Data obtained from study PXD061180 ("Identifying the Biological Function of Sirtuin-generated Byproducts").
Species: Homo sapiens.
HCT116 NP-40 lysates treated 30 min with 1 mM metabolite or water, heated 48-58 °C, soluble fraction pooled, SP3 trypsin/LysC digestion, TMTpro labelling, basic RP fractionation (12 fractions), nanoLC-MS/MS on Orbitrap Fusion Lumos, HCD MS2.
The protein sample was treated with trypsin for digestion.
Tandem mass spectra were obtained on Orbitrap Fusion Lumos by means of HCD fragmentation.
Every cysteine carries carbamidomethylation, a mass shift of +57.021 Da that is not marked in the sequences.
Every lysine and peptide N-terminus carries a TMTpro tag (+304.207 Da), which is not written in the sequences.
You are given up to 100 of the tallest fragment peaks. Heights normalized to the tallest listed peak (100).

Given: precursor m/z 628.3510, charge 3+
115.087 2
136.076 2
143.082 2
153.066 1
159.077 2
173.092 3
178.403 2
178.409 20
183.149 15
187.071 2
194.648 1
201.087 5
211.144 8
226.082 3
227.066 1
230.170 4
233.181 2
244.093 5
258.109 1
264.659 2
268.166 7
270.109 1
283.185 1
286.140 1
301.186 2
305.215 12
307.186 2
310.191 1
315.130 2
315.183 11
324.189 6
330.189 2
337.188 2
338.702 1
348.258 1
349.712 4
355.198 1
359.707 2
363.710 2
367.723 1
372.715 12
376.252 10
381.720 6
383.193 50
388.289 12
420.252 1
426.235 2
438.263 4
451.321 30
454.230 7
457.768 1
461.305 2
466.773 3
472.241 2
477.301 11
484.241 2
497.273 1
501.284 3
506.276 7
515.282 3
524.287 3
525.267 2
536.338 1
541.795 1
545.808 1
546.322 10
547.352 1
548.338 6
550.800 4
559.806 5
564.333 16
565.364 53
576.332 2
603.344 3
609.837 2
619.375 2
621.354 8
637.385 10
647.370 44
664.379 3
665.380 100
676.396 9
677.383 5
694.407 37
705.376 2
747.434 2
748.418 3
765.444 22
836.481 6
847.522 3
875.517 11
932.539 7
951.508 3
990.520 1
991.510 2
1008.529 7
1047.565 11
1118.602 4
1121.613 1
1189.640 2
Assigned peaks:
y1 +K 451.321
y2 +N 565.364
y2(2+) 283.185
y3 +E 694.407
y4 +A 765.444
y5 +A 836.481
y6 +D 951.508
y7 +G 1008.529
y8 +L 1121.613
y9(2+) +P 609.837
b1 +A 376.252
b2 +T 477.301
b3 +S 564.333
b4 +T 665.380
b6 +PL 875.517
b7 +G 932.539
b8 +D 1047.565
b9 +A 1118.602
b10 +A 1189.640
y2-H2O 547.352
y2-NH3 548.338
y3-H2O 676.396
y3-NH3 677.383
y3-H2O(2+) 338.702
y4-H2O 747.434
y4-NH3 748.418
y7-H2O 990.520
y7-NH3 991.510
b3-H2O 546.322
b4-H2O 647.370
a1 348.258
a3 536.338
a4 637.385
a6 847.522
int AA-CO 115.087
int AA 143.082
int DA-CO 159.077
int AE-CO 173.092
int PL-CO 183.149
int DA 187.071
int AE 201.087
int PL 211.144
int EN-H2O 226.082
int EN 244.093
int DAA 258.109
int PLG 268.166
int STP 286.140
int AEN 315.130
int PLGD 383.193
int PLGDA 454.230
int PLGDAA 525.267
whole tag 305.215
Suggested sequence: ATSTPLGDAAENK
Reliability: firm
Elemental formula: C68[13C]14H137N17[15N]4O28 | Precursor mass error: +1.0 ppm | Species: Homo sapiens | Neutral mass: 1882.031 Da | Termini: one end was not made by the enzyme